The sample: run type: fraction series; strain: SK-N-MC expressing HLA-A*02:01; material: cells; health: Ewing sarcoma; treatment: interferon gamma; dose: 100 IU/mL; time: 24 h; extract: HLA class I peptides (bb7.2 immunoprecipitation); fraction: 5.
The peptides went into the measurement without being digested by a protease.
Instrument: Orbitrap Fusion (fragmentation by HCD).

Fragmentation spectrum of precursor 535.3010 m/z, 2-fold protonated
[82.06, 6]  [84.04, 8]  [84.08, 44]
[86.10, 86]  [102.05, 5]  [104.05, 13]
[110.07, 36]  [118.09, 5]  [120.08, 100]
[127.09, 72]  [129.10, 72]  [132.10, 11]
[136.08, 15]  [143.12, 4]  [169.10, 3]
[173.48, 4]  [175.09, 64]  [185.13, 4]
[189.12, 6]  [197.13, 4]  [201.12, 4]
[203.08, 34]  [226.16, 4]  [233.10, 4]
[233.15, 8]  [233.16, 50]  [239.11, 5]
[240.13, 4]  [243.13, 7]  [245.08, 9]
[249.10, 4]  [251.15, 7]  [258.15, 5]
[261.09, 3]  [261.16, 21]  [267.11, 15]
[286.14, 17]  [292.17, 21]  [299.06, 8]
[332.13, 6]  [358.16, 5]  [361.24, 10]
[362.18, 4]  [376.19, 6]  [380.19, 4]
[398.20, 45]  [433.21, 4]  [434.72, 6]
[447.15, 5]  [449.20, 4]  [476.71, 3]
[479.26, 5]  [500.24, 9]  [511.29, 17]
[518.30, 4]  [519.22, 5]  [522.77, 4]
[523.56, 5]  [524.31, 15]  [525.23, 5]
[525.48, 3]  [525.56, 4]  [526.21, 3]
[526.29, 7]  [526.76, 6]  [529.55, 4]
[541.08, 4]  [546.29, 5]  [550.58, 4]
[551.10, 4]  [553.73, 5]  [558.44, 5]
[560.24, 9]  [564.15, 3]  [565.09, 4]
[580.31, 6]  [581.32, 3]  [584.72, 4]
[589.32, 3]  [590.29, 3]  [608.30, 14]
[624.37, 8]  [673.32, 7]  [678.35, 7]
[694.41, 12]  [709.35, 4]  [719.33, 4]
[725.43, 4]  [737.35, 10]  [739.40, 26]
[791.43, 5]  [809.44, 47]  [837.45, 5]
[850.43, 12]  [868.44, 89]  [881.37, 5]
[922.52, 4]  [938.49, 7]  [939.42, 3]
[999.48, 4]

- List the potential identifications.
    FLDGIYKTI - confident

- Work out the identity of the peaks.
  84.08 (immonium K-NH3); 86.10 (immonium L/I); 120.08 (immonium F); 132.10 (y1); 136.08 (immonium Y); 233.15 (y2); 233.16 (a2); 261.16 (b2); 286.14 (internal LDG); 361.24 (y3); 376.19 (b3); 433.21 (b4); 449.20 (internal DGIY); 518.30 (a5); 524.31 (y4); 526.29 (prec-H2O++); 546.29 (b5); 694.41 (y6); 709.35 (b6); 791.43 (y7-H2O); 809.44 (y7); 837.45 (b7); 922.52 (y8); 938.49 (b8)

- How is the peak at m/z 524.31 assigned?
  The peak at m/z 524.31 comes from y4, that is, the last 4 residues (YKTI), charge 1+.

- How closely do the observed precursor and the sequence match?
  Calculated m/z 535.3001 implies an error of +1.8 ppm.